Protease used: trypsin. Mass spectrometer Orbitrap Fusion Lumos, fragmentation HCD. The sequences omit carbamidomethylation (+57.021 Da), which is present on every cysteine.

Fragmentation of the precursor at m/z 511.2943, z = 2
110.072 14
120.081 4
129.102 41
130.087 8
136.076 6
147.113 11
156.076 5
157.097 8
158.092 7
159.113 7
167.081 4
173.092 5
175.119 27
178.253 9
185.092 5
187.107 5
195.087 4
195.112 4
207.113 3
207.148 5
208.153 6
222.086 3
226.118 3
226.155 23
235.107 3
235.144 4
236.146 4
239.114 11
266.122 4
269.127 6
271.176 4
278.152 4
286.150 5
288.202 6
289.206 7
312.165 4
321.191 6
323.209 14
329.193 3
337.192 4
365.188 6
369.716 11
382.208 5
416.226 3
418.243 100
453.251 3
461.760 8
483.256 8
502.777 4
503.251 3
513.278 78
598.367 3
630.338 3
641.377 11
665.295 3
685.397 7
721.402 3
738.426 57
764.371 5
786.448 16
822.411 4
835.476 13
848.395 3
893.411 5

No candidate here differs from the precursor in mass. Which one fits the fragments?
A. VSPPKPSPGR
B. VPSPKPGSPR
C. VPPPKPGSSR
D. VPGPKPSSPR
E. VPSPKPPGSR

VSPPKPSPGR, candidate A. Matching b and y ions: 12 for A, 8 for B, 3 for C, 2 for D and 8 for E.

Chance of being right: 99%
Peak annotations: 157.10 SP-CO internal; 158.09 y1-NH3+; 159.11 a2+; 167.08 SP-H2O internal; 175.12 y1+; 185.09 SP internal; 187.11 b2+; 195.11 PP internal; 226.16 PK internal; 312.17 y3-NH3+; 321.19 y6++; 323.21 PPK internal; 329.19 y3+; 369.72 y7++; 416.23 y4+; 418.24 y8++; 453.25 y9-NH3++; 461.76 y9++; 502.78 prec-NH3++; 513.28 y5+; 641.38 y6+; 721.40 y7-NH3+; 738.43 y7+; 835.48 y8+